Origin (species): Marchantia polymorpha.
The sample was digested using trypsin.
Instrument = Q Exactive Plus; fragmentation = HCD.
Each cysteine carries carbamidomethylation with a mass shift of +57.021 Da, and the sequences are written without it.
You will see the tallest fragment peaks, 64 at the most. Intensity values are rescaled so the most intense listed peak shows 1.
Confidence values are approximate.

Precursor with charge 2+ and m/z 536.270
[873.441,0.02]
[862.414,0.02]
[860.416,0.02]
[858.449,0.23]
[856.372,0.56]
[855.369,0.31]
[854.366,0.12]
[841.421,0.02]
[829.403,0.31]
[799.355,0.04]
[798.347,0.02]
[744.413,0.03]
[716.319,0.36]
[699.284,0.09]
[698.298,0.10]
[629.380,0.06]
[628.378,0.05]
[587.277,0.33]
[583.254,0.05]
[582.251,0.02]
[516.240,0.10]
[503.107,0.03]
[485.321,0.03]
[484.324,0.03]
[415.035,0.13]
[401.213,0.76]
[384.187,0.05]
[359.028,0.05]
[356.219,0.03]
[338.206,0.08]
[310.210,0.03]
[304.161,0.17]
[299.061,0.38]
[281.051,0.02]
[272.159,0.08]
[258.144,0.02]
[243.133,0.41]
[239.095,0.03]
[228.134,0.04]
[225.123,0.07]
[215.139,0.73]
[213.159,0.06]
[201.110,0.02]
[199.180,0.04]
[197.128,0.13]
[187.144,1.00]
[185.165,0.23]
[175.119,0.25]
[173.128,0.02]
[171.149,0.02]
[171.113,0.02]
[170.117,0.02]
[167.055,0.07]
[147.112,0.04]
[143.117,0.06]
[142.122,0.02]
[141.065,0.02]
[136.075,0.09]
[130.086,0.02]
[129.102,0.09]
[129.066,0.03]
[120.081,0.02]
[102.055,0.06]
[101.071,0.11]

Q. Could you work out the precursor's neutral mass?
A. From (m/z − 1.00728) × 2 we get 1070.525 Da.

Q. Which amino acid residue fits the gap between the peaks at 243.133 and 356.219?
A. With a residue mass of 113.084, leucine or isoleucine (L/I) matches the gap of 113.086.

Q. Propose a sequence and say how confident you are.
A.
* ELLEADPER: 0.99

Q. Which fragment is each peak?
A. y1 +R at 175.119; y2 +E at 304.161; y3 +P at 401.213; y4 +D at 516.240; y5 +A at 587.277; y6 +E at 716.319; y7 +L at 829.403; b2 +EL at 243.133; b3 +L at 356.219; y3-NH3 at 384.187; b2-H2O at 225.123; b3-H2O at 338.206; a1 at 102.055; a2 at 215.139

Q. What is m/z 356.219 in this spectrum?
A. The annotation at m/z 356.219 is b3, which stands for the first 3 residues (ELL), charge 1+.